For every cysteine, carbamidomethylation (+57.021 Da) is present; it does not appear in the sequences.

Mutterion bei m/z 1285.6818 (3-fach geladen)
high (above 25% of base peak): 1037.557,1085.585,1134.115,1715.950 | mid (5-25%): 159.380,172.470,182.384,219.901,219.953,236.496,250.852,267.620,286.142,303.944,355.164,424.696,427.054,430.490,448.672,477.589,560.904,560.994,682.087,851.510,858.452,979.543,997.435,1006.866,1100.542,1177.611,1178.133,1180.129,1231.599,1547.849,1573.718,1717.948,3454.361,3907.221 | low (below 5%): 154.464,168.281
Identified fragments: [(851.51, "y7"), (1547.85, "y13"), (1715.95, "y15"), (1085.59, "y19 2+"), (1134.12, "y20 2+"), (1177.61, "y21 2+"), (979.54, "y17-H2O 2+"), (355.16, "internal-PQE")]
Proposed sequence: SQLSFLPTEAQAQVSPPPPYPAPQELTQPLLQQPR via the M+1 peak 60%
Precursor neutral mass: 3854.024 Da (M+1 peak)

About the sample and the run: The biological material was derived from Homo sapiens. Protease: trypsin. Fragmentation was done with HCD.